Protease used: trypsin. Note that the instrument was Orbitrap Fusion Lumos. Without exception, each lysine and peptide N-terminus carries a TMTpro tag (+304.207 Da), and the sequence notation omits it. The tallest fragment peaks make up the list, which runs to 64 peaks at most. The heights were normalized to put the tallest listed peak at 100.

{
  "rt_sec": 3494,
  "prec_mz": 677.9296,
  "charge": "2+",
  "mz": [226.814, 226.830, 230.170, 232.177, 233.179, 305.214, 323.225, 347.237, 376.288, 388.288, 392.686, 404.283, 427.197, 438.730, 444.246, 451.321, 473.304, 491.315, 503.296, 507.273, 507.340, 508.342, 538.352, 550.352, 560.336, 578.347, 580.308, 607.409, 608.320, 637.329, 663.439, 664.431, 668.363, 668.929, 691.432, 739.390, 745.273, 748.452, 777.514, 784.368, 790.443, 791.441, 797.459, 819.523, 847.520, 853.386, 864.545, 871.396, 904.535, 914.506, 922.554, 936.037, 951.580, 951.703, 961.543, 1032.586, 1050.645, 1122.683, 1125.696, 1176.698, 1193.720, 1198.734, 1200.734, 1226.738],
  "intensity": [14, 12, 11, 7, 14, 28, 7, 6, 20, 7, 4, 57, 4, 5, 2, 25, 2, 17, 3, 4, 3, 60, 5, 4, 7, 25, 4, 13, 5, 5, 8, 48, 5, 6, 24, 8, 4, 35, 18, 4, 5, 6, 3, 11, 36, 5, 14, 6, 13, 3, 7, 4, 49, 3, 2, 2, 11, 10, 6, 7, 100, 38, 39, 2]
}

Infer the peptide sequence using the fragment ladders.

Converting the precursor at m/z 677.9296 (2+) to neutral mass gives 1353.845 Da.

y fragments, read from the C-terminus, starting with one water and one proton (19.018):
y1 451.321: +432.303 = K(+304.21)
y2 508.342: +57.021 = G
y3 607.409: +99.067 = V
y4 664.431: +57.022 = G
y5 777.514: +113.083 = L/I
y6 864.545: +87.031 = S
y7 951.580: +87.035 = S
Whole peptide (MH+) minus the last y ion: 403.27 = V with the terminal +304.21

Start at 1.007 (a proton) and follow the b series from the N-terminus:
b1 404.283: +403.276 = V with the terminal +304.21
b2 491.315: +87.032 = S
b3 578.347: +87.032 = S
b4 691.432: +113.085 = L/I
b5 748.452: +57.020 = G
b6 847.520: +99.068 = V
b7 904.535: +57.015 = G
Mass difference, last b ion to MH+ minus H2O: 432.31 = K(+304.21)

Spectrum assigned to VSSLGVGK (calc. 1353.848 Da). The ladders do not distinguish L from I.

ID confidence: confident
Explained peaks:
305.214 whole tag
376.288 a1
404.283 b1
451.321 y1
473.304 b2-H2O
491.315 b2
508.342 y2
550.352 a3
560.336 b3-H2O
578.347 b3
607.409 y3
663.439 a4
664.431 y4
668.929 p-H2O^2+
691.432 b4
748.452 b5
777.514 y5
819.523 a6
847.520 b6
864.545 y6
904.535 b7
951.580 y7